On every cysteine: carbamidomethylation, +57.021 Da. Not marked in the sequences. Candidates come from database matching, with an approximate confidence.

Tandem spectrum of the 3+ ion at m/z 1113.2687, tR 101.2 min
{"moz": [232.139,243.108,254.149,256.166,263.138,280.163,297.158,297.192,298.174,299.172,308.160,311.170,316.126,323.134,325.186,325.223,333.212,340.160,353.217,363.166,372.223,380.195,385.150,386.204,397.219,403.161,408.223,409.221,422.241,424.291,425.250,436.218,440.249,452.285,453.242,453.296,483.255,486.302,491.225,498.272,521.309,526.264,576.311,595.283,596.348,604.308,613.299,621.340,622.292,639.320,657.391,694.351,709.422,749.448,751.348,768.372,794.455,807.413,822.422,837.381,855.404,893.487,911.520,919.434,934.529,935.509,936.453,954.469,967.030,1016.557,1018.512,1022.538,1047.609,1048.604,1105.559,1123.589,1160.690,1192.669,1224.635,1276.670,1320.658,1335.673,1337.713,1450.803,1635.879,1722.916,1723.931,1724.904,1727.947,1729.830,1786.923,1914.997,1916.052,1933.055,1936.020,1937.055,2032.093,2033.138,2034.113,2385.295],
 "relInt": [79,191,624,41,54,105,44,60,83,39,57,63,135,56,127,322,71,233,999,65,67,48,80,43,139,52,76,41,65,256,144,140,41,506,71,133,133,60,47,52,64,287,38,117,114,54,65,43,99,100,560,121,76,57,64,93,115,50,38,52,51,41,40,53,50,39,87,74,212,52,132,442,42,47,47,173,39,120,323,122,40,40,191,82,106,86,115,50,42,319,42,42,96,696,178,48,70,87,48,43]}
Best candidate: GANPIWESVPGVVVPLSGQLITTPMHPNISVK - firm
Chemical formula: C152H245N39O43S
Matched intensity: 66%
Bond coverage: 19 of 31
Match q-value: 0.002
Protein: Putative Nitrite oxidoreductase, membrane subunit (NITMOv2_3624, A0A0K2GGE5)
Cleavage: one end was not made by the enzyme
Fragment assignments: 243.108 [b3], 254.149 [int(VPG)], 256.166 [int(GVV)], 280.163 [int(PLS-H2O)], 298.174 [int(PLS)], 299.172 [int(GQL)], 323.134 [b4-NH3], 325.186 [int(NPI)], 333.212 [y3], 340.160 [b4], 353.217 [int(VPGV)], 385.150 [int(WES-H2O)], 386.204 [int(LSGQ)], 397.219 [int(PIW)], 403.161 [int(WES)], 425.250 [a5], 436.218 [b5-NH3], 452.285 [int(PGVVV)], 453.242 [b5], 483.255 [int(PLSGQ)], 526.264 [int(PIWE)], 604.308 [y11-NH3++], 613.299 [int(PIWES)], 622.292 [b6-NH3], 639.320 [b6], 657.391 [y6], 751.348 [b7-NH3], 768.372 [b7], 794.455 [y7], 837.381 [b8-H2O], 855.404 [b8], 936.453 [b9-H2O], 954.469 [b9], 967.030 [y18++], 1016.557 [y19++], 1022.538 [y9], 1123.589 [y10], 1192.669 [y23++], 1224.635 [y11], 1337.713 [y12], 1450.803 [y13], 1635.879 [y15], 1722.916 [y16], 1723.931 [y16 13C], 1933.055 [y18], 2032.093 [y19]

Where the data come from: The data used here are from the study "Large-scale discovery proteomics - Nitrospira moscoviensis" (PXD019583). The sample was taken from Nitrospira moscoviensis. Conditions of this sample: run type: fraction series; strain: M-1; genome: NZ_CP011801.1; material: cells; medium: NOB mineral salts medium with nitrite; setting: membrane bioreactor, steady state; extract: soluble protein fraction, high pH reversed-phase fractionated; fraction: high pH fraction 8. The enzyme used for digestion was trypsin. Spectrometer: Q Exactive.